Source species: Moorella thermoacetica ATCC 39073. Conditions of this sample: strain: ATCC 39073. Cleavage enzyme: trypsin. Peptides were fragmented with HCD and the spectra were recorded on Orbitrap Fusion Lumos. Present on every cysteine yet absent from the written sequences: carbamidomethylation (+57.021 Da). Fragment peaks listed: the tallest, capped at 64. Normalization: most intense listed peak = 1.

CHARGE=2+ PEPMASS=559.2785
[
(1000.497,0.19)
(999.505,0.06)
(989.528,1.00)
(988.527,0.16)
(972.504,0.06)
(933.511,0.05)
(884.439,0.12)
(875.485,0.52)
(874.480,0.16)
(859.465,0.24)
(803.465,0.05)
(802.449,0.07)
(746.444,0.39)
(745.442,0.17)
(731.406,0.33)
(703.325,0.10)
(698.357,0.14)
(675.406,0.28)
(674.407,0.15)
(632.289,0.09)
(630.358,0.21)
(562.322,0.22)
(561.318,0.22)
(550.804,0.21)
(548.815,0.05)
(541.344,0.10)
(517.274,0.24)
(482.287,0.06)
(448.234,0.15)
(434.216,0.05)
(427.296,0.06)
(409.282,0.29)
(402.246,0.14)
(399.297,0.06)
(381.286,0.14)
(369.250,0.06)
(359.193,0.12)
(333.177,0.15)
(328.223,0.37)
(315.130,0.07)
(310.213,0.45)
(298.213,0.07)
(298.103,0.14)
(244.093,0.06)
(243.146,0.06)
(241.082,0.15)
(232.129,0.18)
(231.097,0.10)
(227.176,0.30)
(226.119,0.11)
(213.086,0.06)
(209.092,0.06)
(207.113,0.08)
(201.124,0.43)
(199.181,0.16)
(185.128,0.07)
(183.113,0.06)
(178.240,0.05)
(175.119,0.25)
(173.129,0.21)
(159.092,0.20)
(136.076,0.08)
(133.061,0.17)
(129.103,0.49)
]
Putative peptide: EEGATLDNIR (secure)
Formula: C45H76N14O19
Precursor mass error: +1.2 ppm
Cleavages seen: 7 of 9
Observed mass: 1116.542 Da
Order not fixed by the main ion series: N8-I9
Identified fragments: y1 (175.119), a2 (231.097), b2-H2O (241.082), b3-H2O (298.103), y3 (402.246), y4 (517.274), y5 (630.358), y6 (731.406), y7 (802.449), y8 (859.465)
Likely also present: KNEALLAMAR/2 at m/z 558.81, with b2 (243.146), y4 (448.234), y5 (561.318), y6 (674.407), y7 (745.442), y8 (874.480), y9 (988.527)